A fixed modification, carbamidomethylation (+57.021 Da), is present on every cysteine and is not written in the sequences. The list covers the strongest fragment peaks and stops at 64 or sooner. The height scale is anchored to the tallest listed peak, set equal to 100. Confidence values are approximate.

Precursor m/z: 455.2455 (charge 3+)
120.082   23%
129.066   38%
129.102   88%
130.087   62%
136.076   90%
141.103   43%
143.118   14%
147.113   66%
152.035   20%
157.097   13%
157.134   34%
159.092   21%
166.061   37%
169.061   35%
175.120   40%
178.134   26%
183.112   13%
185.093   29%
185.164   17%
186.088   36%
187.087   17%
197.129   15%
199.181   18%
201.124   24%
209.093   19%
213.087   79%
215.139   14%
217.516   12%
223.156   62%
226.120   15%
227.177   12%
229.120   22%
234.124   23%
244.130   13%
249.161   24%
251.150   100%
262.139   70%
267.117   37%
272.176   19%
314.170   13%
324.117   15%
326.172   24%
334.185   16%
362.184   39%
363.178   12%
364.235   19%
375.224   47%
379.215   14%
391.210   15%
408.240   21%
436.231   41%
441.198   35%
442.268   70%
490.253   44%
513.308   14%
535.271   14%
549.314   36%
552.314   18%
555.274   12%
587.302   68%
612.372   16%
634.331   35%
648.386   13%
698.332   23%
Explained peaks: {"129.102": "y1-H2O", "130.087": "y1-NH3", "147.113": "y1", "169.061": "b2-NH3", "186.088": "b2", "244.130": "y2-H2O", "262.139": "y2", "326.172": "VEP internal", "364.235": "IHI internal", "375.224": "y3", "436.231": "b4", "441.198": "VEPD internal", "490.253": "y4", "549.314": "b5", "587.302": "y5", "648.386": "b6", "698.332": "y6-H2O"}
Interpretation: GQIHIVEPDLDK [99%]
Modified residues: none
Calculated monoisotopic mass: 1362.7143 Da
Precursor mass error: +0.2 ppm
Share of listed intensity explained: 36%
Backbone bonds with an ion: 9 of 11
Source protein: UDP-N-acetyl-D-mannosamine dehydrogenase (rffD, B4F1W0)
Protein's organism: Proteus mirabilis
Residues whose order the peaks leave open: G1-Q2, I3-H4

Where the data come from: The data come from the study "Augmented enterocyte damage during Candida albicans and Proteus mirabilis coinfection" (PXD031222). The study covers Candida albicans and Proteus mirabilis HI4320. Sample conditions: strain: HI4320; medium: KBM cell culture medium; treatment: none (unconditioned medium); time: 5 h. Digestion of the proteins employed trypsin. The instrument in this experiment was Q Exactive HF.